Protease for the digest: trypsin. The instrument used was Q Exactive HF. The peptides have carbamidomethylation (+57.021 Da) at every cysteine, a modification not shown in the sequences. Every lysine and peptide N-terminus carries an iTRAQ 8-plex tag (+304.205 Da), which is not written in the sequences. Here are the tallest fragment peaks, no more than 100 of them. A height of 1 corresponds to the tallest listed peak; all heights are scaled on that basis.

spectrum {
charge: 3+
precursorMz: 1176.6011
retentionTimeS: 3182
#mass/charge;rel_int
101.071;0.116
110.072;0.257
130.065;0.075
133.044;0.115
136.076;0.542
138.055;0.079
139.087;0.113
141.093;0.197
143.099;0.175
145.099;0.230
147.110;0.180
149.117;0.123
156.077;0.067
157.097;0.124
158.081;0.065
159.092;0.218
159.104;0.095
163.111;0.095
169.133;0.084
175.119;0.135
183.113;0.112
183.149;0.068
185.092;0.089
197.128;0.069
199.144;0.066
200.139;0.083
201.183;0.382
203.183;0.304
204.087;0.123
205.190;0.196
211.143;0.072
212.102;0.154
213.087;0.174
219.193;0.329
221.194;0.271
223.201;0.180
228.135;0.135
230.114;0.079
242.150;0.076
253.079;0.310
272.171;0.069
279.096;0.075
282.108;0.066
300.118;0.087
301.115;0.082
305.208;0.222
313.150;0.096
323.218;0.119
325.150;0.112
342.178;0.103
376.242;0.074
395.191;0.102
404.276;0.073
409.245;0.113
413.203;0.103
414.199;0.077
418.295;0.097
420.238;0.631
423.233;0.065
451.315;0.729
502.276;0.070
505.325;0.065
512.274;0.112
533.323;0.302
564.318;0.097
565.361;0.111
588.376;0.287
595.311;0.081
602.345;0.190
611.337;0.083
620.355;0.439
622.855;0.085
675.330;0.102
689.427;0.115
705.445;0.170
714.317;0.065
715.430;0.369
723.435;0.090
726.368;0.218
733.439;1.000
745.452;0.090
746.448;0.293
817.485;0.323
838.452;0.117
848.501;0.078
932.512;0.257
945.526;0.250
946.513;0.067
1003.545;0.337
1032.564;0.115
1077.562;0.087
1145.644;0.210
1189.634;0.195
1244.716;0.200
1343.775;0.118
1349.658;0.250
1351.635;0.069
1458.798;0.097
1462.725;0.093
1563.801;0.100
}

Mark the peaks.
451.32 [y1 +K], 588.38 [y2 +H], 689.43 [y3 +T], 746.45 [y4 +G], 817.49 [y5 +A], 409.25 [y5++], 932.51 [y6 +D], 1003.55 [y7 +A], 502.28 [y7++], 1189.63 [y8 +W], 595.31 [y8++], 1349.66 [y9 +C], 675.33 [y9++], 1462.73 [y10 +L], 1563.80 [y11 +T], 420.24 [b1 +D], 533.32 [b2 +I], 620.36 [b3 +S], 733.44 [b4 +L], 602.35 [b3-H2O], 715.43 [b4-H2O], 505.33 [a2], 705.45 [a4], 183.15 [int. LP-CO], 199.14 [int. VV], 211.14 [int. LP], 212.10 [int. PN], 230.11 [int. TQ], 279.10 [int. DY], 101.07 [imm Q], 110.07 [imm H], 133.04 [imm C(cam)], 136.08 [imm Y], 159.09 [imm W]

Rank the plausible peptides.
DISLPNSLVVDYDTQTLCWADAGTHK
Probability correct: 99%

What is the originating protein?
Nidogen-2 (C7M84_021317, A0A423S9W3), residues 149 to 174.

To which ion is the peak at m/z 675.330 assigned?
Peak at m/z 675.330, assigned y9++: the last 9 residues (CWADAGTHK), charge 2+.